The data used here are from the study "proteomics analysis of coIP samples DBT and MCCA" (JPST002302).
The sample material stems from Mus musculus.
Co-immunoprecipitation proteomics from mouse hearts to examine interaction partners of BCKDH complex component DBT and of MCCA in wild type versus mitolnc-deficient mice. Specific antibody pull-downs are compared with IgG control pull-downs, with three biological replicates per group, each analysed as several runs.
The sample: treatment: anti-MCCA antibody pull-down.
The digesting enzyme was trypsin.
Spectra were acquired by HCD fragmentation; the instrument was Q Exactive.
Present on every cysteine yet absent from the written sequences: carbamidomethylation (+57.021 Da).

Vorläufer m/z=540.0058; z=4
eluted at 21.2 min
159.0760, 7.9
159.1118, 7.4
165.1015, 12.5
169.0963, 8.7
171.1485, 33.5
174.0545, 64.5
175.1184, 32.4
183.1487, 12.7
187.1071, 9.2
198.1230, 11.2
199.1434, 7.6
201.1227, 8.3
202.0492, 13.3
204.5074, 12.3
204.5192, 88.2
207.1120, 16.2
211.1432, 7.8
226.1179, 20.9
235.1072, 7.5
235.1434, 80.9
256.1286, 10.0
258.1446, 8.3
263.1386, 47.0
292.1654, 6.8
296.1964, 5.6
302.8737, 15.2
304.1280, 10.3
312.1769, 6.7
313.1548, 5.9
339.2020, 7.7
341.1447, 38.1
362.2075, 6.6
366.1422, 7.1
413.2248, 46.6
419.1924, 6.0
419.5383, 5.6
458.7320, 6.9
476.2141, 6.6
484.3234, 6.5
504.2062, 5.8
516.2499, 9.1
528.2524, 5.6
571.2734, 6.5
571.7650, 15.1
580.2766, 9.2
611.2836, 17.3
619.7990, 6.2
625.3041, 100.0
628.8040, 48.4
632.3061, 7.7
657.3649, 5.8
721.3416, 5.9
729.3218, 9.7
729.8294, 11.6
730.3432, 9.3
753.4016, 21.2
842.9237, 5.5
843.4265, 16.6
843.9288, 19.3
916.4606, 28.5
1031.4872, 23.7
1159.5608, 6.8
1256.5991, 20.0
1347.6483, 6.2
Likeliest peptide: VYVSSFW(diox)PQDYKPDTHR - fairly confident
Modified residues: dioxidation on W7; Molecular formula: C99H137N25O30; Calculated monoisotopic mass: 2155.9963 Da; Mass error: -1.0 ppm; Bond coverage: 12 of 16; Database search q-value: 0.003; Source protein: Sarcalumenin (Srl, Q7TQ48); Residues: 287-303; Organism: Mus musculus
Fragment ions:
  175.12 y1+
  312.18 y2+
  413.22 y3+
  528.25 y4+
  625.30 y5+
  313.15 y5++
  753.40 y6+
  916.46 y7+
  458.73 y7++
  1031.49 y8+
  516.25 y8++
  580.28 y9++
  1256.60 y10+
  628.80 y10++
  419.54 y10+++
  263.14 b2+
  362.21 b3+
  571.27 y9-H2O++
  571.77 y9-NH3++
  619.80 y10-H2O++
  729.32 y11-NH3++
  235.14 a2+
  159.11 internal VS-CO
  169.10 internal VS-H2O
  187.11 internal VS
  198.12 internal PQ-CO
  207.11 internal SF-CO
  226.12 internal PQ
  235.11 internal SF
  292.17 internal YK
  341.14 internal PQD
  366.14 internal FW(diox)
  504.21 internal PQDY
  632.31 internal PQDYK
  729.83 y11-NH3++ isotope